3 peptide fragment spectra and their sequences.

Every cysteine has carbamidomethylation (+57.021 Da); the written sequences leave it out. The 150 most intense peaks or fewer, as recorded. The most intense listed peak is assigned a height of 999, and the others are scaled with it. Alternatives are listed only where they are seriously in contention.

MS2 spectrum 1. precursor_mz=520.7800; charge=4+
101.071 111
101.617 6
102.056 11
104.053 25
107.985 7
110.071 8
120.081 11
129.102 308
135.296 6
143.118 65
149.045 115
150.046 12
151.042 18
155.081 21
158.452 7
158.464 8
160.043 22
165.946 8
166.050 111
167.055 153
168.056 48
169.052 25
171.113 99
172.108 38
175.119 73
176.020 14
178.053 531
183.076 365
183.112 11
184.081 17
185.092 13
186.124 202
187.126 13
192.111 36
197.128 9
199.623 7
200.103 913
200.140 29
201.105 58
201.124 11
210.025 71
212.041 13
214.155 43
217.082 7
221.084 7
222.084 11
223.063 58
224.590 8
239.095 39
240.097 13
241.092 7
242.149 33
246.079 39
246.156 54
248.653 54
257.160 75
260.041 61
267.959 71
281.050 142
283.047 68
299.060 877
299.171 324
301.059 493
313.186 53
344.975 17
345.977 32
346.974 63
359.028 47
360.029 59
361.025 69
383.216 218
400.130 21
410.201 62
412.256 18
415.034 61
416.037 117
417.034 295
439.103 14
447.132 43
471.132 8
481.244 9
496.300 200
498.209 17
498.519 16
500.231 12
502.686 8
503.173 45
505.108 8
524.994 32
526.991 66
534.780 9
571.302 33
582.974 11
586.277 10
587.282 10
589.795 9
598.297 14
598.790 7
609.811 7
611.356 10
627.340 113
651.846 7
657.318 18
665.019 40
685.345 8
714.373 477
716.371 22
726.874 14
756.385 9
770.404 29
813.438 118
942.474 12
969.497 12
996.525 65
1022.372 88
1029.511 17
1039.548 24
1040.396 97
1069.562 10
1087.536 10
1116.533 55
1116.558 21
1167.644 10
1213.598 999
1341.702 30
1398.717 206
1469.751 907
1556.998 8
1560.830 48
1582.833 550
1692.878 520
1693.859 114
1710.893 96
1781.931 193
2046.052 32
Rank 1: AQVAQIAGKPSSEVSMIHAR
Posterior probability: 0.99
Matched intensity: 60% | Organism: Escherichia coli
Fragment assignments:
- 101.071: imm. Q
- 102.056: imm. E
- 104.053: imm. M
- 110.071: imm. H
- 143.118: int. VA-CO
- 171.113: int. VA
- 172.108: a2+
- 175.119: y1+
- 183.076: b2-NH3+
- 184.081: b2-NH3+ 13C
- 185.092: int. PS
- 186.124: int. GK
- 187.126: int. GK 13C
- 192.111: y3++
- 200.103: b2+
- 201.105: b2+ 13C
- 214.155: int. QI-CO
- 217.082: int. SE
- 242.149: int. QI
- 246.156: y2+
- 248.653: y4++
- 257.160: int. AGK
- 299.171: b3+
- 313.186: int. AQI
- 383.216: y3+
- 412.256: int. VAQI
- 481.244: b5-NH3+
- 496.300: y4+
- 500.231: int. PSSEV
- 598.297: y11-H2O++
- 598.790: y11-NH3++
- 611.356: b6+
- 627.340: y5+
- 714.373: y6+
- 726.874: y14-NH3++
- 813.438: y7+
- 942.474: y8+
- 996.525: y19-NH3++
- 1029.511: y9+
- 1116.558: y10+
- 1213.598: y11+
- 1341.702: y12+
- 1398.717: y13+
- 1469.751: y14+
- 1582.833: y15+
- 1692.878: y16-H2O+
- 1693.859: y16-NH3+
- 1710.893: y16+
- 1781.931: y17+

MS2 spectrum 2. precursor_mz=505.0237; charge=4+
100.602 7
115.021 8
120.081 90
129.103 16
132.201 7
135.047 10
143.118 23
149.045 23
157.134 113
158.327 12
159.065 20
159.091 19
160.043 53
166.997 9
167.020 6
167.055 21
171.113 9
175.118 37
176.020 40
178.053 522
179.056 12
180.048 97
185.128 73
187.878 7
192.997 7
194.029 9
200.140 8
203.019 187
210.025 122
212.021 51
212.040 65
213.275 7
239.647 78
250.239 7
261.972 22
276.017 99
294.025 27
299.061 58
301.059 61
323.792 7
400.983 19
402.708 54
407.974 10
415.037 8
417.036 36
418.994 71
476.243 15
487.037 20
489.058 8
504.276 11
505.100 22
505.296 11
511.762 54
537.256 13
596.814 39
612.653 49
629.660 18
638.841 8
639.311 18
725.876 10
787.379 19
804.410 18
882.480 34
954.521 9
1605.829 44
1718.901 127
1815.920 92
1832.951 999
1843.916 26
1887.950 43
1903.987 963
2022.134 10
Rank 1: LANLREQGIAFPNDFRR
Posterior probability: 0.99
Matched intensity: 58% | Organism: Escherichia coli
Fragment assignments:
- 120.081: imm. F
- 143.118: int. GI-CO
- 157.134: a2+
- 171.113: int. GI
- 175.118: y1+
- 185.128: b2+
- 239.647: y3++
- 402.708: y6++
- 476.243: y7++
- 511.762: y8++
- 596.814: y10++
- 787.379: y6-NH3+
- 804.410: y6+
- 882.480: b8+
- 1605.829: y13+
- 1718.901: y14+
- 1815.920: y15-NH3+
- 1832.951: y15+
- 1903.987: y16+

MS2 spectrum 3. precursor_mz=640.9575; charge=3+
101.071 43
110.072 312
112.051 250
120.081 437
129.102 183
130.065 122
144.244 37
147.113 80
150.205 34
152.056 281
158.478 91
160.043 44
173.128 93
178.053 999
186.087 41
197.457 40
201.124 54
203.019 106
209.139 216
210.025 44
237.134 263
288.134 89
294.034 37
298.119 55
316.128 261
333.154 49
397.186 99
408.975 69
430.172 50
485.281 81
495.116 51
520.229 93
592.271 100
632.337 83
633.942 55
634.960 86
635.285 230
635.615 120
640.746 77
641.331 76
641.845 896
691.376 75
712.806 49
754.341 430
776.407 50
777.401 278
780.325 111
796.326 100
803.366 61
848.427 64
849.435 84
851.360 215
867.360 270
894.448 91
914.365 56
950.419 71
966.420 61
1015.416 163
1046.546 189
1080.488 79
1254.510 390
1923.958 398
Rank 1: QGFFAVQQTCPHCQGR
Posterior probability: 0.90
Matched intensity: 28% | Organism: Escherichia coli
Fragment assignments:
- 101.071: a1+
- 110.072: imm. H
- 120.081: imm. F
- 186.087: b2+
- 316.128: b3-NH3+
- 333.154: b3+
- 520.229: y4+
- 635.285: prec-NH3+++
- 635.615: prec-NH3+++ 13C
- 712.806: y12-NH3++
- 754.341: y6+
- 914.365: y7+
- 1015.416: y8+
- 1254.510: y10-NH3+

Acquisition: Sample organism: Escherichia coli. The enzyme used for digestion was trypsin. Instrument of acquisition: Q Exactive Plus. Charge deconvolution was applied to those fragments whose charge was readable.